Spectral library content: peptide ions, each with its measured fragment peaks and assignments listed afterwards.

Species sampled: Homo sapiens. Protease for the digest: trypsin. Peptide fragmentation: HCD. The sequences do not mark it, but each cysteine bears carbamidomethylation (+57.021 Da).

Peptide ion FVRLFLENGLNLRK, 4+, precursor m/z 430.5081
[360.028,9999]
[120.081,8490] (immonium F)
[361.026,8041]
[208.953,6137]
[530.342,5258] (y4)
[318.205,4509]
[663.395,3940] (b5)
[359.028,3593]
[237.076,3169]
[210.950,3017]
[320.919,2778]
[463.263,2617] (y8-H2O²⁺)
[407.748,2416] (y7²⁺)
[524.650,2408] (y13³⁺)
[516.328,2218] (b4)
[284.009,2019]
[313.024,1998]
[472.268,1919] (y8²⁺)
[700.444,1876] (y6)
[513.315,1733] (y4-NH3)
[491.626,1616] (y12³⁺)
[403.245,1562] (b3)
[350.727,1467] (y6²⁺)
[814.491,1323] (y7)
[219.149,1273] (a2)
[528.813,1273] (y9²⁺)
[635.402,1242] (a5)
[318.923,1197]
[342.017,1182]
[416.298,1161] (y3)
[399.234,1074] (y7-NH3²⁺)
[629.411,1009]
[193.049,983]
[374.748,982]
[776.476,978] (b6)
[402.244,892]
[167.055,890]
[659.392,868]
[488.332,842] (a4)
[119.049,825]
[643.422,824] (y5)
[343.015,806]
[244.670,804]
[518.978,743]
[415.035,734]
[454.749,727]
[344.975,624]
[226.081,602]
[758.454,601]
[389.263,597]
[905.522,565] (b7)
[233.164,540] (internal LF-CO)
[815.482,530]
[149.044,529]
[243.134,529] (internal LE)
[830.453,515]
[303.214,500] (y2)
[330.950,491]
[929.520,487]
[168.055,476]
[351.165,468]
[265.674,462] (y4²⁺)
[340.949,437]
[943.524,428] (y8)
[341.018,301]
[485.953,297]
[797.451,281] (y7-NH3)
[172.070,259] (internal NG)
[215.138,258] (internal LE-CO)
[312.943,241]
[417.258,240] (internal RLF)
[413.078,230]
[686.390,228]
[510.792,221]
[530.266,208]
[415.254,205]
[287.216,203]
[371.977,196]
[202.126,195] (b3²⁺)
[926.516,192] (y8-NH3)
[538.794,186] (b9²⁺)
[372.963,186]
[288.201,185]
[129.102,183] (y1-H2O)
[384.233,182] (internal NLR)
[748.489,180] (a6)
[572.353,179]
[322.214,176] (y5²⁺)
[520.304,175] (y9-NH3²⁺)
[261.157,174] (internal LF)
[239.150,171]
[390.229,171]
[350.183,170]
[283.102,169]
[147.113,169] (y1)
[143.118,165]
[730.438,157]
[110.060,152]
[130.086,151] (y1-NH3)
[564.317,150]
Probability correct: 0.99

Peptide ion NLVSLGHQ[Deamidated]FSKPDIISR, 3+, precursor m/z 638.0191
[200.141,9999] (a2)
[700.403,7489] (y6)
[488.322,6420] (y4)
[1062.602,4213] (y9)
[228.136,3117] (b2)
[183.114,2737] (internal SL-H2O)
[915.532,2472] (y8)
[327.206,2345] (b3)
[155.119,1730]
[175.120,1640] (y1)
[586.370,1534]
[473.286,1531]
[195.089,1512] (internal GH)
[524.250,1490]
[1191.639,1367] (y10)
[375.237,1316] (y3)
[129.103,1261]
[395.206,1256] (internal SLGH)
[110.072,1211] (immonium H)
[168.103,1180]
[324.133,1094] (internal GHQ[Deamidated])
[1173.621,1006]
[828.500,975] (y7)
[268.168,975]
[120.081,967] (immonium F)
[603.350,966] (y5)
[671.318,898]
[173.129,895] (internal SL-CO)
[138.092,840]
[793.423,792] (y14²⁺)
[141.103,754]
[309.194,751] (b3-H2O)
[249.100,680]
[466.278,549]
[167.094,489] (internal GH-CO)
[306.122,488]
[494.274,482]
[213.089,477] (internal PD)
[262.154,473] (y2)
[310.179,440] (b3-NH3)
[201.125,431] (internal SL)
[843.462,431]
[786.486,405]
[211.109,399] (b2-NH3)
[471.202,389] (internal GHQ[Deamidated]F)
[985.517,387]
[623.318,377]
[839.395,363]
[234.133,359]
[261.124,348]
[693.371,341] (y12²⁺)
[267.110,322] (internal HQ[Deamidated])
[1840.355,316]
[233.131,312]
[770.394,304]
[700.524,302]
[1748.177,301]
[367.212,299]
[185.167,271]
[350.703,269] (y6²⁺)
[605.305,264]
[1025.502,262]
[535.733,261]
[326.176,259] (internal PDI)
[178.062,259]
[897.523,250] (y8-H2O)
[410.249,247]
[297.158,246]
[377.195,243]
[490.321,233]
[653.312,229]
[286.152,225]
[328.272,224]
[245.127,223] (y2-NH3)
[506.249,220]
[227.177,219] (internal II)
[345.230,210]
[136.076,209]
[327.173,209]
[308.173,209] (internal LGH)
[222.161,206]
[130.087,204]
[187.109,182] (internal VS)
[358.886,177]
[226.524,172]
[171.114,167] (internal LG)
[226.123,166]
[227.924,160]
[116.071,152]
[115.087,145]
[188.915,140]
[147.706,121]
[133.421,115]
[121.040,112]
Probability correct: 0.99